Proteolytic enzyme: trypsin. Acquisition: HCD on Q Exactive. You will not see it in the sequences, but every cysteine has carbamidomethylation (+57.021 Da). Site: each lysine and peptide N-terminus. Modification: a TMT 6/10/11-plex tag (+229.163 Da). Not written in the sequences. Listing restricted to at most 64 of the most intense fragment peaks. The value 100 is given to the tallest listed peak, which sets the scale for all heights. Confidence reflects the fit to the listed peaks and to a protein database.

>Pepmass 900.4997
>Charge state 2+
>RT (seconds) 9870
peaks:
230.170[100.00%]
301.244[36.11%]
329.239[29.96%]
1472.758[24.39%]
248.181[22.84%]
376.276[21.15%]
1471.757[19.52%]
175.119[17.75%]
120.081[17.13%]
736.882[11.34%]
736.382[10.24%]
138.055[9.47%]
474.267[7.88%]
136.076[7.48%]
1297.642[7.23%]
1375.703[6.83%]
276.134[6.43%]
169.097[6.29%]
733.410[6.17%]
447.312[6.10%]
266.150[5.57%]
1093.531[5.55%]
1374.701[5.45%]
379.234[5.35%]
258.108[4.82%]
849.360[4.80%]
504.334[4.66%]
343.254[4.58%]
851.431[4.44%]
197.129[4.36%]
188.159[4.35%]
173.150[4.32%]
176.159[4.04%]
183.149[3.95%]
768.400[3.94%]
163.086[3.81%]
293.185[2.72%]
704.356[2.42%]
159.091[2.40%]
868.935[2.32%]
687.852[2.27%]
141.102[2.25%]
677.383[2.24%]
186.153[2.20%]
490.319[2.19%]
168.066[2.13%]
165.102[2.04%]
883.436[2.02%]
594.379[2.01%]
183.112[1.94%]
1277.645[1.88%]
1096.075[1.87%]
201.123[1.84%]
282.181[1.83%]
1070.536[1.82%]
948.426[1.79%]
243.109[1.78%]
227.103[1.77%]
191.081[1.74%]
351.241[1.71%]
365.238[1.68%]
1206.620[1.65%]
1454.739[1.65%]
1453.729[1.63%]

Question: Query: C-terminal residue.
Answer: Arginine [R].

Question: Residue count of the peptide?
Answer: Number of residues: 14.

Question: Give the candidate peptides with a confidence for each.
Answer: VPPAINQFTQ[+0.9840]ALDR
Est. probability: 0.98
Alternative assignments: nothing close

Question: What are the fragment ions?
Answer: 175.119: y1, 474.267: y4, 704.356: y6, 851.431: y7, 1093.531: y9, 1206.620: y10, 1277.645: y11, 1374.701: y12, 687.852: y12²⁺, 1471.757: y13, 736.382: y13²⁺, 329.239: b1, 594.379: b4, 1453.729: y13-H2O, 1454.739: y13-NH3, 301.244: a1, 266.150: int(PPA), 282.181: int(PAI), 379.234: int(PPAI), 120.081: imm(F), 230.170: whole tag, 736.882: y13²⁺ iso1, 1375.703: y12 iso1, 1472.758: y13 iso1

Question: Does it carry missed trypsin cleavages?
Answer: Missed sites: 0.